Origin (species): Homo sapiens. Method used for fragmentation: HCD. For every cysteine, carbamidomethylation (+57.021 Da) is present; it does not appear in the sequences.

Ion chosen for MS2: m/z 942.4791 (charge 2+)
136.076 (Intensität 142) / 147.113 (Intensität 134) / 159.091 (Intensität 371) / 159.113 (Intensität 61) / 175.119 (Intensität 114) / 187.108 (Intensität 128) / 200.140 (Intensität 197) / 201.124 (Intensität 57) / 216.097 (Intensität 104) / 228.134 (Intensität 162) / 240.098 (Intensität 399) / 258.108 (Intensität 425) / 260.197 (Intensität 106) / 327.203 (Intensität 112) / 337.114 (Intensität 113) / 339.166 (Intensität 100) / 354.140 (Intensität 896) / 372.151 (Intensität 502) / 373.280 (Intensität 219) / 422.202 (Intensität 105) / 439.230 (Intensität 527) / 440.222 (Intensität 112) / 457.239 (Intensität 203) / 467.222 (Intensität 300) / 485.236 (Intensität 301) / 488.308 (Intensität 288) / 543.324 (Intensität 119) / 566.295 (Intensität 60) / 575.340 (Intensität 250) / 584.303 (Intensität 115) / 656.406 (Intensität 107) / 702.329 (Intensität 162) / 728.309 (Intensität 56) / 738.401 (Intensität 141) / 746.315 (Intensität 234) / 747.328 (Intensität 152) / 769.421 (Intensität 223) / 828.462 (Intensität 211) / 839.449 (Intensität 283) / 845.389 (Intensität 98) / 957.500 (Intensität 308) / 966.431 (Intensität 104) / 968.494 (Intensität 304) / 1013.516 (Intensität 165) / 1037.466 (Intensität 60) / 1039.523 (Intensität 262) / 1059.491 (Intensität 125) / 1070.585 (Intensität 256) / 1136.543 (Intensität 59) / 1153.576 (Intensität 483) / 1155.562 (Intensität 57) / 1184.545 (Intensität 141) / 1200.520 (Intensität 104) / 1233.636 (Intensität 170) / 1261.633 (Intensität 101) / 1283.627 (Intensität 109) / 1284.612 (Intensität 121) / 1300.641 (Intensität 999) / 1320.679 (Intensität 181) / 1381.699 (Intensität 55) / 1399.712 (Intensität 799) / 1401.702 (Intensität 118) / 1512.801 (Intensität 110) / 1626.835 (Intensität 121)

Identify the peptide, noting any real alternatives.
1) EQNIVFNAETYSN[Deamidated]LIK, highly likely

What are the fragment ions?
136.076	imm Y
147.113	y1
200.140	int. NI-CO
228.134	int. NI
240.098	b2-H2O
258.108	b2
260.197	y2
327.203	int. NIV
354.140	b3-H2O
372.151	b3
373.280	y3
457.239	a4
467.222	b4-H2O
485.236	b4
488.308	y4
566.295	b5-H2O
575.340	y5
584.303	b5
738.401	y6
839.449	y7
968.494	y8
1039.523	y9
1136.543	y10-NH3
1153.576	y10
1300.641	y11
1381.699	y12-H2O
1399.712	y12
1512.801	y13
1626.835	y14

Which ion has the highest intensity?
The ion at m/z 1300.641 is y11, corresponding to the last 11 residues (FNAETYSNLIK), charge 1+.

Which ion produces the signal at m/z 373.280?
You are looking at y3 at m/z 373.280, which corresponds to the last 3 residues (LIK), charge 1+.

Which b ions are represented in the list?
b2, b3, b4 and b5.